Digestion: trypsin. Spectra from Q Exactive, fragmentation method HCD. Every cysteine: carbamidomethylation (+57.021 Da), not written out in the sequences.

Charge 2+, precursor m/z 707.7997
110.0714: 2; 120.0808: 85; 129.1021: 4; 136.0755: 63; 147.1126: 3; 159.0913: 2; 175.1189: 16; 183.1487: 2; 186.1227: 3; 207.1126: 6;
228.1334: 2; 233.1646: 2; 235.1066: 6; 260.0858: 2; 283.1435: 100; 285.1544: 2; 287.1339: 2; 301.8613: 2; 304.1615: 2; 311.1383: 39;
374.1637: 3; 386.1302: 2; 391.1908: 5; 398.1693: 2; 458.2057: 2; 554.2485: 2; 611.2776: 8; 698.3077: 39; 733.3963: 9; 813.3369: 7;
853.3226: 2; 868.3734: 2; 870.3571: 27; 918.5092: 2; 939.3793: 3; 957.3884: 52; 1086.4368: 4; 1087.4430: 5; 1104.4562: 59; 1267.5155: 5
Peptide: FYFSGDSGYSER (0.99)
Modifications: none
Formula: C64H83N15O22
Share of listed intensity explained: 93%
Cleavages seen: 10 of 11
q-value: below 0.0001
Observed mass: 1413.585 Da
Order not shown by the fragments: G8-Y9
Fragment matches: a2 at 283.1435; immonium F at 120.0808; immonium Y at 136.0755; y10 at 1104.4562; y9 at 957.3884; y6 at 698.3077; b2 at 311.1383; y8 at 870.3571; y1 at 175.1189; y5 at 611.2776; y7 at 813.3369; int(FS-CO) at 207.1126; int(FS) at 235.1066; y3 at 391.1908; y10-H2O M+1 at 1087.4430; y11 at 1267.5155; y10-H2O at 1086.4368; y9-H2O at 939.3793; y3-NH3 at 374.1637; y7-H2O++ at 398.1693; y2 at 304.1615; int(SGD) at 260.0858; y2-NH3 at 287.1339; y8-NH3 at 853.3226; b3 at 458.2057